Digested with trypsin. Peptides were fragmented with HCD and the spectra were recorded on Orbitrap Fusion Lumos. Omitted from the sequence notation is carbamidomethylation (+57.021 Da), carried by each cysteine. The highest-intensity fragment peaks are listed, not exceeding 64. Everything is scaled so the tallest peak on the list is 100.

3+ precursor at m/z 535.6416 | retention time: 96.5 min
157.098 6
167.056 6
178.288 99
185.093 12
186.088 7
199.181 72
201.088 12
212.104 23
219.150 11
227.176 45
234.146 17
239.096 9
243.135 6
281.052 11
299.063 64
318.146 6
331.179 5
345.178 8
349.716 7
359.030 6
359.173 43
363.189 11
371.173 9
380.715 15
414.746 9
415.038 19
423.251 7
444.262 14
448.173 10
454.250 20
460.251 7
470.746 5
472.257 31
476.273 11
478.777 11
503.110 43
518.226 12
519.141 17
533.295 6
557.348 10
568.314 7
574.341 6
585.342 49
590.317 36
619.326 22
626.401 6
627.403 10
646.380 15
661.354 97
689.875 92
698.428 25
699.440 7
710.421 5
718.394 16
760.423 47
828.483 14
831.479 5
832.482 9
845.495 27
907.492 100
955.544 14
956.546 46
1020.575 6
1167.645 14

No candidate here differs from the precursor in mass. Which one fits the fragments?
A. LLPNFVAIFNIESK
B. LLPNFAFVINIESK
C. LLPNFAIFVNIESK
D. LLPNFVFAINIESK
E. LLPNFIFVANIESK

Choice E (LLPNFIFVANIESK).

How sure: high
Peak identities:
- 234.146: y_2
- 363.189: y_3
- 476.273: y_4
- 590.317: y_5
- 661.354: y_6
- 331.179: y_6^2+
- 760.423: y_7
- 380.715: y_7^2+
- 907.492: y_8
- 454.250: y_8^2+
- 1020.575: y_9
- 1167.645: y_10
- 689.875: y_12^2+
- 460.251: y_12^3+
- 227.176: b_2
- 585.342: b_5
- 698.428: b_6
- 845.495: b_7
- 345.178: y_3-H2O
- 568.314: b_5-NH3
- 199.181: a_2
- 557.348: a_5
- 186.088: int(AN)
- 212.104: int(PN)
- 243.135: int(IE)
- 359.173: int(PNF)
- 472.257: int(LPNF)
- 619.326: int(PNFIF)
- 718.394: int(PNFIFV)